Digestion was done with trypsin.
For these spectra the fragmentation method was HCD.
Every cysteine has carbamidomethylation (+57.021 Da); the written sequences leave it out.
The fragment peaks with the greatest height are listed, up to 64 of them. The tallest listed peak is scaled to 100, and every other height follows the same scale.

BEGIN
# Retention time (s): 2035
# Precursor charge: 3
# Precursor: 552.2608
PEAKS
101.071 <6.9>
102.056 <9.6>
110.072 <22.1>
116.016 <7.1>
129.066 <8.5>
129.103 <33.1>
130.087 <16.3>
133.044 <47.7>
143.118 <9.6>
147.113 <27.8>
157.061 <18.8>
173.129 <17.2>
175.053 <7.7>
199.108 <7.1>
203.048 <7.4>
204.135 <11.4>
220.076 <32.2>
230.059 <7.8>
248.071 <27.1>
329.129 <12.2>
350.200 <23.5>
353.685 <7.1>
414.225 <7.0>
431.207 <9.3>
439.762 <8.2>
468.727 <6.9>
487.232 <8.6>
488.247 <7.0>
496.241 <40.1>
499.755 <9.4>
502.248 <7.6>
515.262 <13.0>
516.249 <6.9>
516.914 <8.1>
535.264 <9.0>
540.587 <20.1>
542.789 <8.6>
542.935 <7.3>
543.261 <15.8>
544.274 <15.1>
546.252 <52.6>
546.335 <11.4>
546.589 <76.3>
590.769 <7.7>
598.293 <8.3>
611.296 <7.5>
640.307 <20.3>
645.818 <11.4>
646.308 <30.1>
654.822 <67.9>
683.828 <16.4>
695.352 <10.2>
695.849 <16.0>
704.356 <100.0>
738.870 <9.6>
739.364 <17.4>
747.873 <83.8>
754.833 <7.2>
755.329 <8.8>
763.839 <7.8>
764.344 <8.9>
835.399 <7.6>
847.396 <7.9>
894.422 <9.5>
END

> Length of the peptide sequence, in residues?
Peptide length = 14 residues.

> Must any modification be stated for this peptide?
No, nothing to report.

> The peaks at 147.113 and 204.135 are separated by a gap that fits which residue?
A residue mass of 57.021, that of glycine (G), matches the observed gap of 57.022.

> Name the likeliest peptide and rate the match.
* CSVSRETECSRVGK (99%)

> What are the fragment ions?
102.056 immonium E, 129.103 y(1)-H2O, 130.087 y(1)-NH3, 133.044 a(1), 147.113 y(1), 204.135 y(2), 220.076 a(2), 230.059 b(2)-H2O, 248.071 b(2), 329.129 b(3)-H2O, 353.685 y(6)^2+, 468.727 y(8)^2+, 546.252 prec-H2O^3+, 546.335 y(5), 546.589 prec-NH3^3+, 611.296 y(10)^2+, 645.818 y(11)-H2O^2+, 646.308 y(11)-NH3^2+, 654.822 y(11)^2+, 695.352 y(12)-H2O^2+, 695.849 y(12)-NH3^2+, 704.356 y(12)^2+, 738.870 y(13)-H2O^2+, 739.364 y(13)-NH3^2+, 747.873 y(13)^2+, 754.833 b(13)^2+, 755.329 b(13)^2+ isotope, 835.399 y(7)

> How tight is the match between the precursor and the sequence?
+2.6 ppm, based on a calculated m/z of 552.2594.